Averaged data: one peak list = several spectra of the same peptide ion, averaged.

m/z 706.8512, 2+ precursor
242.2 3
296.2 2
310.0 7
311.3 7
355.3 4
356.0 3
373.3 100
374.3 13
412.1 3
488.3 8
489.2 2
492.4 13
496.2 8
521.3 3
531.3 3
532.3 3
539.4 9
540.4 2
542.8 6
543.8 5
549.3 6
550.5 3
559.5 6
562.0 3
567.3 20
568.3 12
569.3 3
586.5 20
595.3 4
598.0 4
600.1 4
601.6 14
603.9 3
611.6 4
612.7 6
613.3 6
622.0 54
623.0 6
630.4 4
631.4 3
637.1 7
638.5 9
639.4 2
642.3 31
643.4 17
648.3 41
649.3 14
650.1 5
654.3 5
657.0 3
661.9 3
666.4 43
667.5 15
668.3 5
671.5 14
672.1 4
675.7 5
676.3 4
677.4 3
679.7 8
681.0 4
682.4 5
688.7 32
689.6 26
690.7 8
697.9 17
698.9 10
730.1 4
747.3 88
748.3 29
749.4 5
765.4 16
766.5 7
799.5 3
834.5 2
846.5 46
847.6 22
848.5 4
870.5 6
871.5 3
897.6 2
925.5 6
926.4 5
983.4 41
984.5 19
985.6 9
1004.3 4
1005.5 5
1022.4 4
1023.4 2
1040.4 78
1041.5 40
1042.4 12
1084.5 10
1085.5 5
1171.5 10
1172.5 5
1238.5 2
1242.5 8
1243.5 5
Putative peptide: AVASTHVVC[Carbamidomethyl]DPTR, secure
Theoretical neutral mass: 1411.6878 Da
Matched intensity: 69%
Cleavages seen: 11 of 12
Source protein: SsrA-binding protein (smpB, P0A832)
Location: 74-86
Organism: Escherichia coli
Residues the ladder does not order: P11-T12
Matched peaks: 373.3 y3, 747.3 y6, 1040.4 b10, 622.0 y11²⁺, 846.5 y7, 666.4 b7, 648.3 y5, 983.4 y8, 1041.5 b10 iso1, 748.3 y6 iso1, 847.6 y7 iso1, 586.5 y10²⁺, 567.3 b6, 984.5 y8 iso1, 697.9 precursor-H2O²⁺, 765.4 b8, 667.5 b7 iso1, 649.3 y5 iso1, 671.5 y12²⁺, 492.4 y8²⁺, 374.3 y3 iso1, 1084.5 y9, 1171.5 y10, 539.4 a6, 1242.5 y11, 488.3 y4, 766.5 b8 iso1, 311.3 b4-H2O, 925.5 b9, 549.3 b6-H2O, 1085.5 y9 iso1, 1243.5 y11 iso1, 1172.5 y10 iso1, 355.3 y3-H2O, 1022.4 b10-H2O, 242.2 b3, 1238.5 b12, 489.2 y4 iso1, 1023.4 b10-H2O iso1

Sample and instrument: Source species: Escherichia coli. Fragmented using CID. Expect fragment mass errors of up to 0.5 m/z.